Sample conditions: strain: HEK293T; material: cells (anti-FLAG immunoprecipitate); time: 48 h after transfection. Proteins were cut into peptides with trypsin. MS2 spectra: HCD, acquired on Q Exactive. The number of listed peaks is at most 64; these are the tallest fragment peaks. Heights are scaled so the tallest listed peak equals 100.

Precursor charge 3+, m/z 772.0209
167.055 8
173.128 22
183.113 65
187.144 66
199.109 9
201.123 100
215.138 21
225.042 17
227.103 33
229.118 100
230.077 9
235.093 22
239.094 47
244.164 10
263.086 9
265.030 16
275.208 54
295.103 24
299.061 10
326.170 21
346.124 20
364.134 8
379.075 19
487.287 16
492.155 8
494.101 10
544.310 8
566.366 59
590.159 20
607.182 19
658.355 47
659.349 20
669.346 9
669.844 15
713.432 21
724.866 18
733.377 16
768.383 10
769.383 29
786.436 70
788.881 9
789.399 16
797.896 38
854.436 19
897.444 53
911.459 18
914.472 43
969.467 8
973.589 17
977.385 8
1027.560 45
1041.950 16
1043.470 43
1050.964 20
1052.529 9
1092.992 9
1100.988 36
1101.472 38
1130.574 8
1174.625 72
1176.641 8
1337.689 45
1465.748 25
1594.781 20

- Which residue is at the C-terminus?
  Lysine (K).

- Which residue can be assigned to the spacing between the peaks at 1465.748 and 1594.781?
  The gap comes to 129.033. The residue that fits is glutamate (E), residue mass 129.043.

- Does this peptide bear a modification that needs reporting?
  Yes, the peptide has methylthio (MMTS) blocking on C3.

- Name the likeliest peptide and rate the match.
  IDC[Methylthio]DNLEQYFIQQGGGPDKK
Estimated confidence: secure
Lower-ranked matches: -

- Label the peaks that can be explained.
  201.123 -> a2; 229.118 -> b2; 1174.625 -> y11; 275.208 -> y2; 897.444 -> y9-NH3; 658.355 -> y7; 1027.560 -> y10; 1337.689 -> y12; 1043.470 -> y18++; 914.472 -> y9; 797.896 -> y14++; 1100.988 -> y19++; 769.383 -> y8-NH3; 1465.748 -> y13; 590.159 -> b5-NH3; 1594.781 -> y14; 854.436 -> y15++; 379.075 -> internal-C[Methylthio]DN; 607.182 -> b5; 724.866 -> y13-NH3++; 911.459 -> y16++; 733.377 -> y13++; 487.287 -> y4; 265.030 -> internal-DC[Methylthio]; 494.101 -> internal-DC[Methylthio]DN; 230.077 -> internal-DN; 788.881 -> y14-H2O++; 669.346 -> y12++; 544.310 -> y5; 977.385 -> b8; 492.155 -> internal-C[Methylthio]DNL

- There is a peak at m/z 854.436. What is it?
  The peak at m/z 854.436 is y15++: the last 15 residues (LEQYFIQQGGGPDKK), charge 2+.

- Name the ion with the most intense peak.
  The signal at m/z 201.123 corresponds to a2, namely the first 2 residues (ID), charge 1+, minus CO.